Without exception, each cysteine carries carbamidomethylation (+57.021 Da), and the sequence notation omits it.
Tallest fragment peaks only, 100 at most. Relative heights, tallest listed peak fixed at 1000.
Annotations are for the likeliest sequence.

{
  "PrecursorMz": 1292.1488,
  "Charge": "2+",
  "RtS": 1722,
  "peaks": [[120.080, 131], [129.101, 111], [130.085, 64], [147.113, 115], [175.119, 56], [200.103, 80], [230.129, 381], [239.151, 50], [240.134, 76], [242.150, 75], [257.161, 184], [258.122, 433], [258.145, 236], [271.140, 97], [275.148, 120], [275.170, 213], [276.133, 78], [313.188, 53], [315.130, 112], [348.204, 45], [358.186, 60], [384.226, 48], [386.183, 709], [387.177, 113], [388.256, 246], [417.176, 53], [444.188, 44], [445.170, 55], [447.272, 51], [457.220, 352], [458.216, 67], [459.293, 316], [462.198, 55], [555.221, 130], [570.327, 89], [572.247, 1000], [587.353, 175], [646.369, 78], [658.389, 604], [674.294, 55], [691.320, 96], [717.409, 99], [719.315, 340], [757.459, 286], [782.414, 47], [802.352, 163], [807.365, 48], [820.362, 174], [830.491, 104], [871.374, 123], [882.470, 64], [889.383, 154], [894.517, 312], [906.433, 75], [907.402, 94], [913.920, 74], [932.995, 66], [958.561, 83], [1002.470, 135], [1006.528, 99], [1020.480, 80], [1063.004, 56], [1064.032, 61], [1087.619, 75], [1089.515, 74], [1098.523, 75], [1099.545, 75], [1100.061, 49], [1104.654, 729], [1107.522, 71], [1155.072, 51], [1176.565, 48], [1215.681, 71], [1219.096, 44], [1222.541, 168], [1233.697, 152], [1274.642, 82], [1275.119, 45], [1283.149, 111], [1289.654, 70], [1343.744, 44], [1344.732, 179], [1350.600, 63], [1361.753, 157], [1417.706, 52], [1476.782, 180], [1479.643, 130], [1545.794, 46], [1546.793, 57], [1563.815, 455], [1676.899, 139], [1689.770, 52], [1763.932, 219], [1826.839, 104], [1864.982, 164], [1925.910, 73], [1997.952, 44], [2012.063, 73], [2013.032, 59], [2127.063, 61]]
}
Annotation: nothing assigned
Possible peptides: unknown

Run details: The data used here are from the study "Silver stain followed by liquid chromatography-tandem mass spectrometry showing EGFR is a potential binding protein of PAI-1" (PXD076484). In terms of species, the sample is from Homo sapiens. The sample: strain: Panc-1; material: pancreatic ductal adenocarcinoma cells; treatment: pull-down with bait Flag-PAI-1; extract: anti-Flag immunoprecipitate. The protein sample was treated with trypsin for digestion. The mass spectrometer used was Q Exactive Plus, with HCD as the fragmentation method.